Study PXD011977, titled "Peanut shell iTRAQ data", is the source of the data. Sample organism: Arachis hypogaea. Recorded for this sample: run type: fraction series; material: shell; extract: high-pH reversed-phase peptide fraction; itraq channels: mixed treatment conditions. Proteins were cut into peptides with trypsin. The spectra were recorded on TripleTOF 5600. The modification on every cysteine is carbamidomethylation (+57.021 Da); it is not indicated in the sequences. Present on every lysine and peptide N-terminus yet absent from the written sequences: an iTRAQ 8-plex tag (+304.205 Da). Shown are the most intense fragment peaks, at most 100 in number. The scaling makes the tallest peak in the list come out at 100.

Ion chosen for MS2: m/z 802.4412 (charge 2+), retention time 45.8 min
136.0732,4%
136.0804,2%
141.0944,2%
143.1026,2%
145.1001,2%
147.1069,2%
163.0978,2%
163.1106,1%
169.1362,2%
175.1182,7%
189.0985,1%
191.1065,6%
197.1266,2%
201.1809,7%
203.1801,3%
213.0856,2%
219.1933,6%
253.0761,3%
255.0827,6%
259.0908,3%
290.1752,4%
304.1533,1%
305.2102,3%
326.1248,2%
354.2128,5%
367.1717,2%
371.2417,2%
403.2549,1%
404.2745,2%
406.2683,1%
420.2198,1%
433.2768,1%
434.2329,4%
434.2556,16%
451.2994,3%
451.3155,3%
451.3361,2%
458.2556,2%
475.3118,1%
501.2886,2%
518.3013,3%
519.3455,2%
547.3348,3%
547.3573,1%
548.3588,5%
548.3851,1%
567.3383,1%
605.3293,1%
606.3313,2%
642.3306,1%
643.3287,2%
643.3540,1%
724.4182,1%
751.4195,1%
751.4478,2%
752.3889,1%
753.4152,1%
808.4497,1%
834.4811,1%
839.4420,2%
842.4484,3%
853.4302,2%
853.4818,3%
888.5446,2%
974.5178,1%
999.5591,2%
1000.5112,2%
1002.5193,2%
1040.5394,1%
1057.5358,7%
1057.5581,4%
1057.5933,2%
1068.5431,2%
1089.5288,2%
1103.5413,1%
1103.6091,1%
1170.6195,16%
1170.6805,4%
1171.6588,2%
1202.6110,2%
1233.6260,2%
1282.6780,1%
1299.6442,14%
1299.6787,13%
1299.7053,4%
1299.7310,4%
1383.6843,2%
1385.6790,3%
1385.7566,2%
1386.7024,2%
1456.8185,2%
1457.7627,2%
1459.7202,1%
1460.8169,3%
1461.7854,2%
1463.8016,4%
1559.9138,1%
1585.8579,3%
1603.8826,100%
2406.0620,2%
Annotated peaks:
y1 175.1182
cleaved tag 305.2102
y3-NH3 354.2128
y3 371.2417
a1 406.2683
b1 434.2556
y4-NH3 501.2886
y4 518.3013
a2 519.3455
b2 547.3348
y5 605.3293
b4 751.4195
y6 752.3889
b5-H2O 834.4811
b6 999.5591
y8 1000.5112
y9-NH3 1040.5394
y9 1057.5358
b7-H2O 1068.5431
y10 1170.6195
b8 1233.6260
Rank 1: ELGFTFSFPVR, probability 75% or EIGFTFSFPVR, probability 20%
Leucine and isoleucine cannot be told apart here.
Neutral mass: 1602.868 Da